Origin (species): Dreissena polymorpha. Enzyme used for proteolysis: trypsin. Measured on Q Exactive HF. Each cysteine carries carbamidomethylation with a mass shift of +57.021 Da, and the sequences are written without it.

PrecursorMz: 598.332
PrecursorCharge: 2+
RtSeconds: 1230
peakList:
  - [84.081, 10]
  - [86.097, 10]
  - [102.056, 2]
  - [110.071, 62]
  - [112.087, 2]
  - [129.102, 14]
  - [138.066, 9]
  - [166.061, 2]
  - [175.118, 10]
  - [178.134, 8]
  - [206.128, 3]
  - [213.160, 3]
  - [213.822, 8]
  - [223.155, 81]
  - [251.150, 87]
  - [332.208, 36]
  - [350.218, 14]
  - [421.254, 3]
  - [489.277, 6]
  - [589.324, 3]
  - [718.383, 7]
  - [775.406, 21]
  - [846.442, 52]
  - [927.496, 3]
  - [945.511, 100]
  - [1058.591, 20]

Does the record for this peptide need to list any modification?
No, nothing to report.

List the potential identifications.
1. HLVAGGTAGAVSR (confidence 0.99)

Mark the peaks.
86.10  imm. L/I
110.07  imm. H
112.09  imm. R-NH3
175.12  y1
213.16  internal-LV
223.16  a2
251.15  b2
332.21  b3-H2O
350.22  b3
421.25  b4
489.28  y5
589.32  precursor-H2O^2
718.38  y8
775.41  y9
846.44  y10
927.50  y11-H2O
945.51  y11
1058.59  y12

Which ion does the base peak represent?
The annotation at m/z 945.511 is y11, which stands for the last 11 residues (VAGGTAGAVSR), charge 1+.

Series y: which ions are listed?
y1, y5, y8, y9, y10, y11 and y12.

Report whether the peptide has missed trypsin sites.
The peptide contains none.